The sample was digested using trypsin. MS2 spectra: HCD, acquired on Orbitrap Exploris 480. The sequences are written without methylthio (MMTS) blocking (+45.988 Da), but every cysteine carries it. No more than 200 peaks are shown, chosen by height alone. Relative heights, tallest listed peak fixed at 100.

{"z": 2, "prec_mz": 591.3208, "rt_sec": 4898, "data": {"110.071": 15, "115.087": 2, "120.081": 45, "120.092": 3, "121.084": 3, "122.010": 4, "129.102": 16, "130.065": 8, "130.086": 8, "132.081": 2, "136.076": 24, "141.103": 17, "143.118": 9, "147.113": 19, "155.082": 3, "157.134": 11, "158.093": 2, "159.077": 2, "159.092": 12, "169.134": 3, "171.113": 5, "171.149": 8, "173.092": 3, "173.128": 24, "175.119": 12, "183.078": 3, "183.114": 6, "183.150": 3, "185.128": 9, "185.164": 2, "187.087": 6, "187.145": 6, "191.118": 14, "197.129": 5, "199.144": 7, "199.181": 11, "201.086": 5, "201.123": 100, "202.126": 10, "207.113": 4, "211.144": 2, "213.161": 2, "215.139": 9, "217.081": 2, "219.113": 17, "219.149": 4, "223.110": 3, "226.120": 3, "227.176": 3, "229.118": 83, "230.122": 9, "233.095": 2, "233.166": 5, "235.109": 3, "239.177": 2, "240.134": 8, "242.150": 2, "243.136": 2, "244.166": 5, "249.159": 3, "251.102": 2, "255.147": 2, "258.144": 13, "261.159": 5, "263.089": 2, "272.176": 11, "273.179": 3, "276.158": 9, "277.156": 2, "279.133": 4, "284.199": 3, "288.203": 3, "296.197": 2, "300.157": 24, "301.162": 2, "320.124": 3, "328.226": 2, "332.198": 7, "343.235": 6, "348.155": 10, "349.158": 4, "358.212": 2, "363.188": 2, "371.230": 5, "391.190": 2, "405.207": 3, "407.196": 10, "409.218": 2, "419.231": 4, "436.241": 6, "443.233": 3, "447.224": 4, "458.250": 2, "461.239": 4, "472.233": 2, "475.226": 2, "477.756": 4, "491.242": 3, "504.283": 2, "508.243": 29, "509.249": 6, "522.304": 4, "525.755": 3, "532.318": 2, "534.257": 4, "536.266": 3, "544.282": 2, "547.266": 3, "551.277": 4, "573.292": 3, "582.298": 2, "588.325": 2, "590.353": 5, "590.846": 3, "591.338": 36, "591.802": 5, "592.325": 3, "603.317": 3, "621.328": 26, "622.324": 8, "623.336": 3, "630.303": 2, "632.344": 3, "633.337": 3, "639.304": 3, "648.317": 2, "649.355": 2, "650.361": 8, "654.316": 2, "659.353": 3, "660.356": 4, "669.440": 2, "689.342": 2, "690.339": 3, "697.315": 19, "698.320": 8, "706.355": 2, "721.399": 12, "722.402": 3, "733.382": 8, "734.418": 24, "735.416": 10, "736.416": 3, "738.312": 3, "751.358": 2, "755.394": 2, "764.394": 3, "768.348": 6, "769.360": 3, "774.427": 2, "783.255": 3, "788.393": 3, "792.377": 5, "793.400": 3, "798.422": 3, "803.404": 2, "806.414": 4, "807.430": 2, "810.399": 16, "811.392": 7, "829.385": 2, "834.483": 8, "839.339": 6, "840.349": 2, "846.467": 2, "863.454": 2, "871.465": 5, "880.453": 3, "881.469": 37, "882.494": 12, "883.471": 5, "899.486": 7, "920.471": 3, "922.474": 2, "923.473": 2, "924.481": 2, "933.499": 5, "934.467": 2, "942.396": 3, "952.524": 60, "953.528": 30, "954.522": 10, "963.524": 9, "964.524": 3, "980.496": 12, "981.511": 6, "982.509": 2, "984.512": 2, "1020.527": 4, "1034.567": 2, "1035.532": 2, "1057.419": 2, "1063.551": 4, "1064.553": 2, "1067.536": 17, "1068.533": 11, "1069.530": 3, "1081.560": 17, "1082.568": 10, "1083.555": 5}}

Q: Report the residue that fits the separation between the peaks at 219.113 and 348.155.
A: Gap of 129.042 observed, consistent with residue mass 129.043 for glutamate (E).

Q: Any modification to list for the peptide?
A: None to report.

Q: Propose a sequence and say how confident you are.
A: FAELAQIYAR (confidence 95%)

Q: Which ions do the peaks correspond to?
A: 175.119 y1 +R, 409.218 y3 +YA, 522.304 y4 +I, 650.361 y5 +Q, 721.399 y6 +A, 834.483 y7 +L, 963.524 y8 +E, 1034.567 y9 +A, 219.113 b2 +FA, 348.155 b3 +E, 461.239 b4 +L, 158.093 y1-NH3, 633.337 y5-NH3, 443.233 b4-H2O, 191.118 a2, 120.081 immonium F, 136.076 immonium Y, 121.084 immonium F M+1, 349.158 b3 M+1, 722.402 y6 M+1, 964.524 y8 M+1
Probable second peptide in the scan: VEAFLITMEK (2+), giving 147.113 y1, 229.118 b2, 300.157 b3, 407.196 y3, 447.224 b4, 508.243 y4, 621.328 y5, 1081.560 y9